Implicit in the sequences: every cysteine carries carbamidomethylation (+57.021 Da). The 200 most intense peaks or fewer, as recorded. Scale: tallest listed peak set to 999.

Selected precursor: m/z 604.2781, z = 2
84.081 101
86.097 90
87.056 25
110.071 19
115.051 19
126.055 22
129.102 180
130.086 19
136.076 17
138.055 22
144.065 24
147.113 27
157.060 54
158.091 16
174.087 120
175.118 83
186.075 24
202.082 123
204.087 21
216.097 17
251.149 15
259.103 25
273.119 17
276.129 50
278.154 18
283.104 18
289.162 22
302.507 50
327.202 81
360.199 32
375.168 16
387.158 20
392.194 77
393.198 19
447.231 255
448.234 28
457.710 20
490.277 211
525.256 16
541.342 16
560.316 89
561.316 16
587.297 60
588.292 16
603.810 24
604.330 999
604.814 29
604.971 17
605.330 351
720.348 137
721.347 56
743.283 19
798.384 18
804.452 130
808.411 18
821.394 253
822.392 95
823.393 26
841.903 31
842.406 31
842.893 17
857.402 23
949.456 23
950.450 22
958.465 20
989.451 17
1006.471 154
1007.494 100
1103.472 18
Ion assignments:
- 175.118: y1 +R
- 289.162: y2 +N
- 360.199: y3 +A
- 447.231: y4 +S
- 560.316: y5 +I
- 720.348: y6 +C
- 821.394: y7 +T
- 949.456: y8 +Q
- 1006.471: y9 +G
- 202.082: b2 +NS
- 259.103: b3 +G
- 387.158: b4 +Q
- 158.091: y1-NH3
- 989.451: y9-NH3
- 87.056: a1
- 174.087: a2
- 273.119: SGQ internal
- 375.168: TCI internal
- 86.097: immonium L/I
- 448.234: y4 isotope
- 561.316: y5 isotope
- 721.347: y6 isotope
- 822.392: y7 isotope
- 823.393: y7 2nd isotope
Suggested sequence: NSGQTCISANR (almost certain)
Modifications: only the fixed ones | Chemical formula: C45H78N18O19S | Precursor error: +0.4 ppm | Explained intensity: 36% | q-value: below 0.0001 | From protein: Aldehyde dehydrogenase domain-containing protein (100117954, A0A7M7TBB3) | Precursor neutral mass: 1206.542 Da

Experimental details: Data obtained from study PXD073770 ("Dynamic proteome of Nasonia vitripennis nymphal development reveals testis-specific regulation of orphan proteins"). The sample was taken from Nasonia vitripennis. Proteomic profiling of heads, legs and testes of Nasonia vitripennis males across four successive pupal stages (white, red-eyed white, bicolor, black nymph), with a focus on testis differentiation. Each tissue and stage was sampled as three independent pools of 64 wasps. The digesting enzyme was trypsin. Data were collected on Q Exactive HF.